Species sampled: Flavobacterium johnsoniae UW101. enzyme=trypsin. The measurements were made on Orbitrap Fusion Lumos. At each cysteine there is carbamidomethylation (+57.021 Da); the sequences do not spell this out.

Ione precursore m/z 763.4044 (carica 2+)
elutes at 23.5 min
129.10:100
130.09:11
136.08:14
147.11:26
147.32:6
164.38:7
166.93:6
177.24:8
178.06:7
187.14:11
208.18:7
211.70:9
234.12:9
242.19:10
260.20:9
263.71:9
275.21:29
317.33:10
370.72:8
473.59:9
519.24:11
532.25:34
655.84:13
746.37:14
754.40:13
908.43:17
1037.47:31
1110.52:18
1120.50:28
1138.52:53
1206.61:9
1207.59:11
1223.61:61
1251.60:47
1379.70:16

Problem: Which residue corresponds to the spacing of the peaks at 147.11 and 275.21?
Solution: The spacing of 128.10 matches lysine (K), whose residue mass is 128.09.

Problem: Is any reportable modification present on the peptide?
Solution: Negative.

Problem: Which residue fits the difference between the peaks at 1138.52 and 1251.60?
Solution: Measured gap 113.08 versus residue mass 113.08: a match to leucine or isoleucine (L/I).

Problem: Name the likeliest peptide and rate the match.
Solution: {"RYPDVNYETIKK": 0.99}

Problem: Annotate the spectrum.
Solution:
y1-H2O	129.10
y1-NH3	130.09
imm(Y)	136.08
y1	147.11
int(IK)	242.19
y2	275.21
b8++	519.24
b4	532.25
precursor-H2O++	754.40
b7	908.43
b8	1037.47
a9	1110.52
b9-H2O	1120.50
b9	1138.52
a10	1223.61
b10	1251.60
b11	1379.70